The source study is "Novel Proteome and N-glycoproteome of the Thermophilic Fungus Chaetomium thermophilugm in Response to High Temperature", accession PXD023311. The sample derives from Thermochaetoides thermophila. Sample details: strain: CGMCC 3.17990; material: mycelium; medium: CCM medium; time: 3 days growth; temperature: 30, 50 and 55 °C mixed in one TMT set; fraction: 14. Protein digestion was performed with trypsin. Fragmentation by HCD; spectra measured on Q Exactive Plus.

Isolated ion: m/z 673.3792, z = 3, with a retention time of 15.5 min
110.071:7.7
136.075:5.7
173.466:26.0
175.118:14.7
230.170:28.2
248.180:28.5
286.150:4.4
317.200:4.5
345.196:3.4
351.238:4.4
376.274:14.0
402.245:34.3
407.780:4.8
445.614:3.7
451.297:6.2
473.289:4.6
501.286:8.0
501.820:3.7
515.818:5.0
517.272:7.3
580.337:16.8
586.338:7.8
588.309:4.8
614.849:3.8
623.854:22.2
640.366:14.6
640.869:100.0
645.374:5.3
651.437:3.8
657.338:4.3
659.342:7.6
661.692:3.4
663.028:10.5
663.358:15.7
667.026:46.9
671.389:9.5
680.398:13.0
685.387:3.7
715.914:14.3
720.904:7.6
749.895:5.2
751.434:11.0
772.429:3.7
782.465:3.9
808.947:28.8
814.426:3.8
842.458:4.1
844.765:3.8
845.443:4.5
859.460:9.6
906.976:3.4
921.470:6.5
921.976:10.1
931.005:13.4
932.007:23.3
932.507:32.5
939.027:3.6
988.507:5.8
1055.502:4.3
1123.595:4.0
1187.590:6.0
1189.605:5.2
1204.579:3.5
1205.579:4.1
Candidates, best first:
1. [TMT6plex]-K[TMT6plex]NLSEESLAAN[Deamidated]VQR | 0.99
PTMs: a TMT 6/10/11-plex tag on the N-terminus, a TMT 6/10/11-plex tag on K1 and deamidation on N11 | Molecular formula: C80[13C]8H150N22[15N]2O29 | Calculated mass: 2017.1210 Da | Precursor mass error: -2.6 ppm | Matched intensity: 36% | Cleavages seen: 11 of 13 | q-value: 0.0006 | Taxon: Chaetomium thermophilum
Matched peaks: 402.245 (y3) | 808.947 (b11 2+) | 230.170 (tag ion) | 623.854 (b7 2+) | 580.337 (b6 2+) | 175.118 (y1) | 715.914 (b9 2+) | 680.398 (b8 2+) | 751.434 (b10 2+) | 859.460 (y8) | 671.389 (b8-H2O 2+) | 659.342 (y6) | 517.272 (y4) | 451.297 (b4 2+) | 988.507 (y9) | 515.818 (b5 2+) | 407.780 (b3 2+) | 588.309 (y5) | 286.150 (y2-NH3) | 351.238 (b2 2+) | 1205.579 (y11 13C) | 614.849 (b7-H2O 2+) | 772.429 (y7) | 1204.579 (y11)